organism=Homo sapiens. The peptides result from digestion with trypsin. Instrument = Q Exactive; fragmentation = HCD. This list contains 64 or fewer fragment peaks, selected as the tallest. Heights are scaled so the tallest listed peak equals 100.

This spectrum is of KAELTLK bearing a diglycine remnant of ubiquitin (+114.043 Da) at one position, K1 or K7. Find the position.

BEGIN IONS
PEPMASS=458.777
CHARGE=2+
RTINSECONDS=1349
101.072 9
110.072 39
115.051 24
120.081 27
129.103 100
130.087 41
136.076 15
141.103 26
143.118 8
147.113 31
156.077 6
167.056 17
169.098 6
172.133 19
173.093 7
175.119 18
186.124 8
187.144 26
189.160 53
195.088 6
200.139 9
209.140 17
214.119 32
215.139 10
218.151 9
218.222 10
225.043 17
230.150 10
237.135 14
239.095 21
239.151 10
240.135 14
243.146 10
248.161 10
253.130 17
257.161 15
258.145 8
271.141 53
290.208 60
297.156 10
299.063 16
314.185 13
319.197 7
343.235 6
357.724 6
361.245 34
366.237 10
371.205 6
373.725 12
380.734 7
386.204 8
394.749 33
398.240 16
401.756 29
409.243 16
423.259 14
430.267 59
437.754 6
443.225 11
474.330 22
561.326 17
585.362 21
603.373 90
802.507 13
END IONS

The modification is placed on K1, which gives K(+114.04)AELTLK. The evidence from y1 at 147.113, y3 at 361.245 and y5 at 603.373 fits K1 and not K7.

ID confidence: probable
Labelled peaks:
147.113: y1
361.245: y3
474.330: y4
603.373: y5
314.185: b2
443.225: b3
129.103: y1-H2O
130.087: y1-NH3
343.235: y3-H2O
585.362: y5-H2O
297.156: b2-NH3